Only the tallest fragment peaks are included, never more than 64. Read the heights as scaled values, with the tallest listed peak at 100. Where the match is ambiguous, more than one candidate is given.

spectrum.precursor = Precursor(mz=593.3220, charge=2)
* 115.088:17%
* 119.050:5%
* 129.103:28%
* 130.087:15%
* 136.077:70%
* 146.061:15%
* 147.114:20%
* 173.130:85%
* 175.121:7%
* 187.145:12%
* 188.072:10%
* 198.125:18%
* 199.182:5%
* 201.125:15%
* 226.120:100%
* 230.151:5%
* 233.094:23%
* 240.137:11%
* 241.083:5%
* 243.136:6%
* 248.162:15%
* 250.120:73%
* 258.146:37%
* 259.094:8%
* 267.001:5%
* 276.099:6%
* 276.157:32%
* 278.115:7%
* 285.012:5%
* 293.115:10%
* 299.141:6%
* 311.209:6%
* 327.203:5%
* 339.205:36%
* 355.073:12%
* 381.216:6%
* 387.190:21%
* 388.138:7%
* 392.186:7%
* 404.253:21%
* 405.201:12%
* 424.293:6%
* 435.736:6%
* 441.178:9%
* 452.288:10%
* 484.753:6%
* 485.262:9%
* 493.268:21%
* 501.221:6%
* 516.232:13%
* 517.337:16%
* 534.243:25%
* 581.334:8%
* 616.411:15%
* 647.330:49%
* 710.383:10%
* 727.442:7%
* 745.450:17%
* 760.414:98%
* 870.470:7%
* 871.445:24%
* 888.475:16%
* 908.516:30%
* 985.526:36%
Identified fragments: 129.103 (y1-H2O), 130.087 (y1-NH3), 147.114 (y1), 173.130 (a2), 198.125 (internal-PQ-CO), 201.125 (b2), 226.120 (internal-PQ), 241.083 (internal-EE-H2O), 243.136 (internal-IE), 258.146 (y2-H2O), 259.094 (internal-EE), 276.157 (y2), 339.205 (internal-LPQ), 387.190 (y3-H2O), 388.138 (internal-EEE), 405.201 (y3), 435.736 (y7-H2O(2+)), 452.288 (internal-LPQI), 484.753 (y8-NH3(2+)), 485.262 (internal-IIEE), 493.268 (y8(2+)), 501.221 (internal-IEEE), 516.232 (y4-H2O), 534.243 (y4), 581.334 (internal-PQIIE), 647.330 (y5), 760.414 (y6), 870.470 (y7-H2O), 871.445 (y7-NH3), 888.475 (y7), 985.526 (y8)
Peptide call: SLPQIIEEEK
Confidence: 90%
Close rivals: none in contention
Elemental formula: C52H88N12O19
Calculated monoisotopic mass: 1184.6289 Da
Matched intensity: 62%
Bonds covered: 8 of 9
From protein: DNA replication ATP-dependent helicase/nuclease DNA2 (DNA2, P51530)
Protein positions: 382-391
Protein's organism: Homo sapiens
Measured neutral mass: 1184.629 Da

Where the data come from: The sample analysed here came from Homo sapiens. Fragmentation mode: HCD.